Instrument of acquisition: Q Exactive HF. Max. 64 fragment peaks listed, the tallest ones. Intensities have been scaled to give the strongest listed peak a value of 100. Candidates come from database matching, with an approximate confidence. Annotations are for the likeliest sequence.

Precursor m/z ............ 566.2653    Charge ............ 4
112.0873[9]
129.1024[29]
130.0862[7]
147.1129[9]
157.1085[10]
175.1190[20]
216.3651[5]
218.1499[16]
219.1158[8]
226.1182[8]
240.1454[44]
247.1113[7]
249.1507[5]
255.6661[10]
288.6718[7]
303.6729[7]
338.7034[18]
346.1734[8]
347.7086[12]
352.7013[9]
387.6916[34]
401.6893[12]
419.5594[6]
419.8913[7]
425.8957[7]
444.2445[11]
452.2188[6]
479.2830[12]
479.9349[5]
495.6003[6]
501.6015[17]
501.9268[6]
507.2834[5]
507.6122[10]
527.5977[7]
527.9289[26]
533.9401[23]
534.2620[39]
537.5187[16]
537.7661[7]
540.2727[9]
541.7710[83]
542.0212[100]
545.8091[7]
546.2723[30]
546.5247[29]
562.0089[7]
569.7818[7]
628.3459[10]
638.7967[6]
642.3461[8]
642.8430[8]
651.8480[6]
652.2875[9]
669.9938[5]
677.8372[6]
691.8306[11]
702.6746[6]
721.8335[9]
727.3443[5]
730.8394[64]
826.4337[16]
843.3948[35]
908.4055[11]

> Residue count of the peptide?
It contains 19 residues.

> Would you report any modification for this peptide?
Yes, the peptide bears phosphorylation on S4.

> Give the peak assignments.
175.1190: y(1)+ +R
652.2875: y(6)+
908.4055: y(8)+ +QQ
638.7967: y(11)++ +PRD
730.8394: y(13)++ +PS
843.3948: y(15)++ +PQ
157.1085: b(2)++ +RR
401.6893: b(6)++
452.2188: b(11)+++
721.8335: y(13)-H2O++
479.2830: b(4)-H3PO4+
240.1454: b(4)-H3PO4++
288.6718: b(5)-H3PO4++
352.7013: b(6)-H3PO4++
541.7710: p-H3PO4++++
562.0089: p-NH3++++
112.0873: imm R-NH3
542.0212: p-H3PO4++++ iso1

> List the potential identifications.
#1 RRPS[Phospho]PQPSPRDQQSSSSER, very high

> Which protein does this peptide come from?
Serine/arginine repetitive matrix protein 2 (SRRM2, Q9UQ35), residues 2699 to 2717.

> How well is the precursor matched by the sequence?
The theoretical m/z is 566.2647, which gives an error of +1.0 ppm.

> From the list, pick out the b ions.
b2, b6 and b11.